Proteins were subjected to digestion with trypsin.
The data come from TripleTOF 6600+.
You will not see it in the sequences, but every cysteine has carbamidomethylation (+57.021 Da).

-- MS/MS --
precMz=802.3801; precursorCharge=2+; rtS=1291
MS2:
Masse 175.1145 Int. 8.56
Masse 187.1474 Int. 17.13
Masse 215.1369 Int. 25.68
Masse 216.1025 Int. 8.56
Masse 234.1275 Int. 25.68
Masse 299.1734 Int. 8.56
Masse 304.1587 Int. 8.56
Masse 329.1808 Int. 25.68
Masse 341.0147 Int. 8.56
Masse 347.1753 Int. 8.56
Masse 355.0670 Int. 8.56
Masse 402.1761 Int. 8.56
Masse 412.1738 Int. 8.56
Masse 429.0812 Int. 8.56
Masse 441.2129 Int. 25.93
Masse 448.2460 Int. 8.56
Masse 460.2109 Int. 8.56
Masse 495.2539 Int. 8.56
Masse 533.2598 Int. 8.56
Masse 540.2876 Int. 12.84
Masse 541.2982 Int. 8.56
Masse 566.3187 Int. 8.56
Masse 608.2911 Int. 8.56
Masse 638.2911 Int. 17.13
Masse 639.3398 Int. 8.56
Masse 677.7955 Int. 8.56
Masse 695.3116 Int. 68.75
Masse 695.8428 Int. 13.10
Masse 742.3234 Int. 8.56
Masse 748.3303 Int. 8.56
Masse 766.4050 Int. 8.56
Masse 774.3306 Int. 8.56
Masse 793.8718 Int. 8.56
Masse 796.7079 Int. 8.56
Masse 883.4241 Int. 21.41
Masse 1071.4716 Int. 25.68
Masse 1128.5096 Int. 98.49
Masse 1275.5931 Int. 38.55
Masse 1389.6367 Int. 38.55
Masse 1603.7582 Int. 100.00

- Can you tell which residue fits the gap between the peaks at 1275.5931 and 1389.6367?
  Observed difference: 114.0436. Matching residue: asparagine (N). Residue mass: 114.0429.

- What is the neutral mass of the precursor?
  The calculation (m/z − 1.00728) × 2 returns 1602.746 Da.

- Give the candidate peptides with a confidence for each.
  TINFGGMDEVVHER, probability 0.99

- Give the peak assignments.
  304.1587 → y2
441.2129 → y3
540.2876 → y4
883.4241 → y7
1071.4716 → y9
1128.5096 → y10
1275.5931 → y11
638.2911 → y11++
1389.6367 → y12
695.3116 → y12++
215.1369 → b2
329.1808 → b3
187.1474 → a2
793.8718 → precursor-NH3++
1603.7582 → precursor

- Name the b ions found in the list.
  b2 and b3.